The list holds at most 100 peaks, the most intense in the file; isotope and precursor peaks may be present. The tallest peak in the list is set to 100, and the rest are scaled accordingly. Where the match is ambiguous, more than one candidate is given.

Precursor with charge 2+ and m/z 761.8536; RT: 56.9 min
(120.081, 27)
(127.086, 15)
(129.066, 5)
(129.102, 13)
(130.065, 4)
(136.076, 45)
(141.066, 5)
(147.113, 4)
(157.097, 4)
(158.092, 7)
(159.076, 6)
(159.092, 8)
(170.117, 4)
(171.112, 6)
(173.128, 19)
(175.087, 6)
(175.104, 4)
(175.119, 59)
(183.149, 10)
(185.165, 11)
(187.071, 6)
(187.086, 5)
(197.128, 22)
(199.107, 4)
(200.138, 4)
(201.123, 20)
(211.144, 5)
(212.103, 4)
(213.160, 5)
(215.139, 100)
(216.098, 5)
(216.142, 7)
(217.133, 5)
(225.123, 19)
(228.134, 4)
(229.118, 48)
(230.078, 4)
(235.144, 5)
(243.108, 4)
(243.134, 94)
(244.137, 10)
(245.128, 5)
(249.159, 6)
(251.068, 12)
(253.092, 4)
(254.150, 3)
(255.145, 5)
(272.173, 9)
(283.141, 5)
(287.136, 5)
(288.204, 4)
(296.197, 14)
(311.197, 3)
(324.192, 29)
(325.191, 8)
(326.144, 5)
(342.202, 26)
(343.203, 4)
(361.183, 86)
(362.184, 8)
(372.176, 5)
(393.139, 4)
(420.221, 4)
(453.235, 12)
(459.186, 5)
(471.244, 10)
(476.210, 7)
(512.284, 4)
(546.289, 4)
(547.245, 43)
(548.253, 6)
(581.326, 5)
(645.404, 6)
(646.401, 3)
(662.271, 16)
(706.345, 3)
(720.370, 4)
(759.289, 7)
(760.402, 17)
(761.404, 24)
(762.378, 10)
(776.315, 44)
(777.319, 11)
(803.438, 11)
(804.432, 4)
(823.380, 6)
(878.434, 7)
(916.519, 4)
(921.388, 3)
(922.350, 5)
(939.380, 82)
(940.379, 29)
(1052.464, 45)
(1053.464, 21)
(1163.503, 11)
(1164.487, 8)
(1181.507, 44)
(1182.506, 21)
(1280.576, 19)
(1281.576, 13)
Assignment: ELVELYNDADGER - firm, 99%
Modified residues: none | Chemical formula: C64H99N17O26 | Theoretical neutral mass: 1521.6947 Da | Protein match: Splicing factor 3a (PTSG_00197, F2TVS8) | Order not fixed by the main ion series: E1-L2, G11-E12
Ions assigned:
| m/z | ion |
|---|---|
| 215.139 | a2 |
| 243.134 | b2 |
| 361.183 | y3 |
| 939.380 | y8 |
| 175.119 | y1 |
| 229.118 | VE internal |
| 1052.464 | y9 |
| 136.076 | immonium Y |
| 1181.507 | y10 |
| 776.315 | y7 |
| 547.245 | y5 |
| 940.379 | y8 isotope |
| 324.192 | b3-H2O |
| 342.202 | b3 |
| 1053.464 | y9 isotope |
| 1182.506 | y10 isotope |
| 201.123 | VE-CO internal |
| 1280.576 | y11 |
| 225.123 | b2-H2O |
| 662.271 | y6 |
| 1281.576 | y11 isotope |
| 453.235 | b4-H2O |
| 777.319 | y7 isotope |
| 1163.503 | y10-H2O |
| 185.165 | LV-CO internal |
| 244.137 | b2 isotope |
| 471.244 | b4 |
| 362.184 | y3 isotope |
| 1164.487 | y10-NH3 |
| 216.142 | a2 isotope |
| 476.210 | y4 |
| 759.289 | y7-NH3 |
| 158.092 | y1-NH3 |
| 548.253 | y5 isotope |
| 159.076 | DA-CO internal |
| 187.071 | DA internal |
| 213.160 | LV internal |
| 922.350 | y8-NH3 |
| 459.186 | y4-NH3 |
| 287.136 | y2-NH3 |
| 230.078 | ND internal |
| 343.203 | b3 isotope |
| 393.139 | YND internal |

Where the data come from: Photoaffinity probe (7.5 µM) labelling with UV crosslinking, then click chemistry to biotin-TAMRA. Streptavidin enrichment with on-bead trypsin/Lys-C digestion, or in-gel digestion. Nano-LC on a 50 cm C18 column, DDA on Q Exactive Plus/HF. The digesting enzyme was trypsin.